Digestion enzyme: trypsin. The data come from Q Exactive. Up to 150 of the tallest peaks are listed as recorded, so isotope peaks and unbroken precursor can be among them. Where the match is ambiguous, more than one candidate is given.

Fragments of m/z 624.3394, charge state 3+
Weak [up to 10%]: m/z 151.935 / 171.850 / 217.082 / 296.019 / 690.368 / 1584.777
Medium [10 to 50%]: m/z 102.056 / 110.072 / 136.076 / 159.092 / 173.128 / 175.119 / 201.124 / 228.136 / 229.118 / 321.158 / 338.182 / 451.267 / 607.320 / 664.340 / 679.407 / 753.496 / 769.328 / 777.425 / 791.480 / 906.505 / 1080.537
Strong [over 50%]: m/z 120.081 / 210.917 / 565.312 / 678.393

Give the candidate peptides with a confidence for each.
IDGHLAGLSTDLINIYR - very high

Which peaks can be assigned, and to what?
565.312 [y_4], 678.393 [y_5], 175.119 [y_1], 791.480 [y_6], 906.505 [y_7], 136.076 [Imm-Y], 1080.537 [b_11], 338.182 [y_2], 664.340 [b_7], 201.124 [a_2], 110.072 [Imm-H], 228.136 [internal IN], 777.425 [b_8], 451.267 [y_3], 321.158 [y_2-NH3], 229.118 [b_2], 607.320 [b_6], 217.082 [internal TD]

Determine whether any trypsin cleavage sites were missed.
No missed sites.

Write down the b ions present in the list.
b2, b6, b7, b8 and b11.

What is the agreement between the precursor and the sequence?
The m/z calculates to 624.3389, so the error is +0.8 ppm.